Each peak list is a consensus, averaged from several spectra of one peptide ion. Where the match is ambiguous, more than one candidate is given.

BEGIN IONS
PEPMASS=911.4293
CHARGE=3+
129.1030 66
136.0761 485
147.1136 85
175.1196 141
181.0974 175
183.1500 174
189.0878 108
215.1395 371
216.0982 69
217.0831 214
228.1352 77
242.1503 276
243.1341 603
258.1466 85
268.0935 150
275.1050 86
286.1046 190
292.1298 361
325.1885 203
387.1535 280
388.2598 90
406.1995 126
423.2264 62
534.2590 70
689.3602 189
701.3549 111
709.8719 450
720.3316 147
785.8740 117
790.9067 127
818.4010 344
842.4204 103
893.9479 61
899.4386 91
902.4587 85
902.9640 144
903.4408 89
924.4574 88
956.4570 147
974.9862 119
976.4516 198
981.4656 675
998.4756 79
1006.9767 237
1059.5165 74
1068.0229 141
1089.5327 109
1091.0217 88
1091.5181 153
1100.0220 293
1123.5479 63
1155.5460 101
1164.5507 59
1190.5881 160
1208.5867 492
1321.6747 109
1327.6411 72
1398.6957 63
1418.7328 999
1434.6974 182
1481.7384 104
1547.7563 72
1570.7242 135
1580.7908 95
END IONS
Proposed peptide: LEYQWTNNIGDAHTIGTRPDNGM[Oxidation]L
Match confidence: 99%
PTMs: oxidation on M23
Calculated monoisotopic mass: 2731.2660 Da
Intensity explained: 40%
Protein: Outer membrane protein A (ompA, P0A910)
Location: 160-183
Organism: Escherichia coli
Ions assigned: {"y7": 818.4010, "y9 +GT": 976.4516, "y10 +I": 1089.5327, "y11 +T": 1190.5881, "y12 +H": 1327.6411, "y13 +A": 1398.6957, "y15 +GD": 1570.7242, "y15++": 785.8740, "y16++ +I": 842.4204, "y17++ +N": 899.4386, "y18++ +N": 956.4570, "y19++ +T": 1006.9767, "y20++ +W": 1100.0220, "b2 +LE": 243.1341, "b3 +Y": 406.1995, "b4 +Q": 534.2590, "b5 +W": 720.3316, "y18-CH4SO++": 924.4574, "y19-CH4SO++": 974.9862, "y19-NH3++": 998.4756, "y20-CH4SO++": 1068.0229, "y20-H2O++": 1091.0217, "y20-NH3++": 1091.5181, "y21-NH3++": 1155.5460, "a2": 215.1395, "immonium Y": 136.0761}

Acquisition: Sample: Escherichia coli. The fragmentation method was HCD.